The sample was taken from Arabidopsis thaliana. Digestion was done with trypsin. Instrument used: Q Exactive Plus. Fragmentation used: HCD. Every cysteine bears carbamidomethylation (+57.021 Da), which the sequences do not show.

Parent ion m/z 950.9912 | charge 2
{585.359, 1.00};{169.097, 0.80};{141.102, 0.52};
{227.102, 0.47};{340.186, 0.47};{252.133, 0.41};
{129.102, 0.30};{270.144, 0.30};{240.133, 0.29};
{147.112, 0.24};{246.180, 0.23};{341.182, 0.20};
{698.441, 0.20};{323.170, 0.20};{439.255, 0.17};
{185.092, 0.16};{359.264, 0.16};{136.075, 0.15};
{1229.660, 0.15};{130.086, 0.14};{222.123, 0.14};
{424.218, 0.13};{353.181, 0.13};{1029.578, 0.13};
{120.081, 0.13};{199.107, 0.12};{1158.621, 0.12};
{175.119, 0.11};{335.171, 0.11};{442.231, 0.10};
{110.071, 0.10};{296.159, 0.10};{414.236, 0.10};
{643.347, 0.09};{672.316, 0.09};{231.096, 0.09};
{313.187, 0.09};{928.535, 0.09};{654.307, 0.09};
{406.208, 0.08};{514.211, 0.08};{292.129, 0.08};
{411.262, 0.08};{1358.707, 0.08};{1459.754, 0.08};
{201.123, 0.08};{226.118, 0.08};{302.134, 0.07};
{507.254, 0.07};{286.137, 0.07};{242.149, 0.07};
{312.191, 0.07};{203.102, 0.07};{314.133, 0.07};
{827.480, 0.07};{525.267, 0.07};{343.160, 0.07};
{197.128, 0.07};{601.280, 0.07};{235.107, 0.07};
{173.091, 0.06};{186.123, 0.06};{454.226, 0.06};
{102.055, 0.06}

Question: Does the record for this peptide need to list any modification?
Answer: No.

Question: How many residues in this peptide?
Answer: It has 18 residues.

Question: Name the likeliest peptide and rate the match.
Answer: APATTTEAETTELPEIVK
Conf.: firm
Could also be: none close

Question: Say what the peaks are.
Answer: 585.359 y5; 169.097 b2; 141.102 a2; 227.102 internal PE; 340.186 internal ELP; 252.133 internal PAT-H2O; 129.102 y1-H2O; 270.144 internal PAT; 240.133 b3; 147.112 y1; 246.180 y2; 341.182 b4; 698.441 y6; 323.170 b4-H2O; 439.255 internal PEIV; 185.092 internal TT-H2O; 359.264 y3; 1229.660 y11; 130.086 y1-NH3; 222.123 b3-H2O; 424.218 b5-H2O; 1029.578 y9; 199.107 internal PE-CO; 1158.621 y10; 442.231 b5; 414.236 a5; 672.316 b7; 231.096 internal TE; 313.187 a4; 928.535 y8; 654.307 b7-H2O; 1358.707 y12; 1459.754 y13; 302.134 internal TEA; 203.102 internal TT; 827.480 y7; 525.267 b6-H2O; 601.280 internal PATTTE; 173.091 internal AT; 102.055 Imm-E

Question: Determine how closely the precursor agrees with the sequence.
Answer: That is an error of +0.1 ppm, since the calculated m/z is 950.9911.